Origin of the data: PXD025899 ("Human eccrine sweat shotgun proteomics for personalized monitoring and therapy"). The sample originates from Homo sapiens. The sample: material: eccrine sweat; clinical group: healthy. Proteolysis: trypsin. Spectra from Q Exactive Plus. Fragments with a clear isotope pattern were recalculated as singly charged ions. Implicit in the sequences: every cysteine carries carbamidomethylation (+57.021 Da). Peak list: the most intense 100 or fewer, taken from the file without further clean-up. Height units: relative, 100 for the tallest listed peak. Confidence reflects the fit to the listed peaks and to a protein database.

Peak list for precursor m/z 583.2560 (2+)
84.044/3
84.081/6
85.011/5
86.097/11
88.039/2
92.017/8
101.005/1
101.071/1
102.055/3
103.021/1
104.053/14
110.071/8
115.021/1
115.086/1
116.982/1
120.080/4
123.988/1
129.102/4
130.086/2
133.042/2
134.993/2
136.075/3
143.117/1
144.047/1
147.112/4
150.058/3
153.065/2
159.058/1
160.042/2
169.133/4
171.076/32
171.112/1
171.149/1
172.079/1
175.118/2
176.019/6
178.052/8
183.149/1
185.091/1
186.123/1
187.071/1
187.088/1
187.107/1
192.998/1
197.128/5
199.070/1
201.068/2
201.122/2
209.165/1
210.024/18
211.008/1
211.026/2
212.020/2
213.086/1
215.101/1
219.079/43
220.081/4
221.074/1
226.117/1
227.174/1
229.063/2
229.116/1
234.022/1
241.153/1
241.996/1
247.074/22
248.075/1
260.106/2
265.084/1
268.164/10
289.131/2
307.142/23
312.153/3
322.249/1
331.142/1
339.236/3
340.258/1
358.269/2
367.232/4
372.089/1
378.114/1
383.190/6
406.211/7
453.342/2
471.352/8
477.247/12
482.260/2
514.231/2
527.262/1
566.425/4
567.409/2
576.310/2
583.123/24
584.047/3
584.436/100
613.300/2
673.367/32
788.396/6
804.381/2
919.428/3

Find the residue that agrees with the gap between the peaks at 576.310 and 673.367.
The gap equals 97.057 and corresponds to proline (P), which has a residue mass of 97.053.

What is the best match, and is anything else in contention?
DMMDPVAVCK (secure)

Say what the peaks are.
219.079,a2+
673.367,y6+
307.142,y2+
247.074,b2+
104.053,M immonium
477.247,y4+
268.164,int(PVA)
406.211,y3+
84.081,K-NH3 immonium
788.396,y7+
383.190,int(DPVA)
197.128,int(PV)
169.133,int(PV-CO)
367.232,int(PVAV)
129.102,y1-H2O+
147.112,y1+
220.081,a2+ iso1
919.428,y8+
312.153,int(DPV)
576.310,y5+
88.039,a1+
260.106,int(VC)
130.086,y1-NH3+
289.131,y2-H2O+
133.042,C(cam) immonium
229.063,b2-H2O+
143.117,int(VA-CO)
248.075,b2+ iso1
331.142,int(AVC)
185.091,int(DP-CO)
527.262,int(PVAVC)
171.112,int(VA)
213.086,int(DP)
378.114,b3+

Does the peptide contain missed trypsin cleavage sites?
No missed cleavages.